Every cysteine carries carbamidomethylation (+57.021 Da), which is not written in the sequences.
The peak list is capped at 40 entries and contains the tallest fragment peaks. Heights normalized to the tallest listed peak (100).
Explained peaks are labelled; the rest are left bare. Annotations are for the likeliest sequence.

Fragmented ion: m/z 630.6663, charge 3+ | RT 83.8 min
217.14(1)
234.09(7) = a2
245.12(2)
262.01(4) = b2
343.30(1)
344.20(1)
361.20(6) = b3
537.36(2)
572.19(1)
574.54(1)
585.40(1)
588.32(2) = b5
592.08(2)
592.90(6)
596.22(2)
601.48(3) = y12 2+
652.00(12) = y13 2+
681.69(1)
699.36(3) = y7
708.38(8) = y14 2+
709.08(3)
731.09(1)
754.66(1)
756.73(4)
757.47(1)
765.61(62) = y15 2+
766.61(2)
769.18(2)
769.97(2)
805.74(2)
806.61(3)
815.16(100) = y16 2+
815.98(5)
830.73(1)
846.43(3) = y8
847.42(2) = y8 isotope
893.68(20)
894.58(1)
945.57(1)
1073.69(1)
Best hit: NFVNLTQGAVFASSHLGK (99%)
Error: -1.3 ppm
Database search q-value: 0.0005
Protein: PDxFFG protein (mhp165, Q601N7)
Organism: Mesomycoplasma hyopneumoniae

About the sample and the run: Species in the dataset: Mesomycoplasma hyopneumoniae 232 and Mycoplasma feriruminatoris. Sample details: strain: 232; material: cells; medium: Hayflick medium without glucose with 0.5% sodium pyruvate; time: 48 h growth. The digest was prepared with trypsin. Instrument: LTQ Orbitrap Velos, CID. The fragment scans are low resolution (about ±0.5 m/z).